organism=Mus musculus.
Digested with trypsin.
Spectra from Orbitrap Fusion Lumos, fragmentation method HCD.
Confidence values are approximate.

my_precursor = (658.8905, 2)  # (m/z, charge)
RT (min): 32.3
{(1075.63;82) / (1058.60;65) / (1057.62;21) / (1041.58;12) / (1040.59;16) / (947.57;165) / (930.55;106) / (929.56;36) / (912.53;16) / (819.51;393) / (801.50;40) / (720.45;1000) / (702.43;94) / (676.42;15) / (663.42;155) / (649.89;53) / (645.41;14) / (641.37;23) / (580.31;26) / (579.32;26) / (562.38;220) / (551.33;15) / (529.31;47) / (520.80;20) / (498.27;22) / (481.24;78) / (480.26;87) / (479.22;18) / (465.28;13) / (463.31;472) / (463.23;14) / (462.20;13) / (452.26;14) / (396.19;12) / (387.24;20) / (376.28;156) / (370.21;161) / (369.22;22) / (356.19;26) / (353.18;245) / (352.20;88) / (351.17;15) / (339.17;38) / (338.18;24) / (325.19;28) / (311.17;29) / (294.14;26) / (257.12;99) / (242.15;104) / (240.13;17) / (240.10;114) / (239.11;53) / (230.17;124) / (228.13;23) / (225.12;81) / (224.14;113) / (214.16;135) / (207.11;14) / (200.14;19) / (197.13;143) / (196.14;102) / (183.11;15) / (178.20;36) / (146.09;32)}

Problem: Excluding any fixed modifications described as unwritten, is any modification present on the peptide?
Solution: Yes. Modification entry: a TMT 6/10/11-plex tag on K10.

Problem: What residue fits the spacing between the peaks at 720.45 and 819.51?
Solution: The interval measures 99.06 and matches valine (V), residue mass 99.07.

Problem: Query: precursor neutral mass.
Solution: 1315.766 Da. Working: subtract the proton mass 1.00728 from the m/z, then multiply by 2.

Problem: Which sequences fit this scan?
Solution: QLQQVGTVSK(tmt) [0.99]

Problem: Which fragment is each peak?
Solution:
y(1)	376.28
y(2)	463.31
y(3)	562.38
y(4)	663.42
y(5)	720.45
y(6)	819.51
y(7)	947.57
y(8)	1075.63
b(2)	242.15
b(3)	370.21
b(4)	498.27
y(4)-H2O	645.41
y(5)-H2O	702.43
y(6)-H2O	801.50
y(7)-H2O	929.56
y(7)-NH3	930.55
y(7)-H2O++	465.28
y(8)-H2O	1057.62
y(8)-NH3	1058.60
y(8)-H2O++	529.31
b(2)-H2O	224.14
b(2)-NH3	225.12
b(3)-H2O	352.20
b(3)-NH3	353.18
b(4)-H2O	480.26
b(4)-NH3	481.24
b(5)-H2O	579.32
b(5)-NH3	580.31
a(2)	214.16
p-H2O++	649.89
internal QV-CO	200.14
internal QV	228.13
internal QQ	257.12
internal QQV	356.19
tag ion	230.17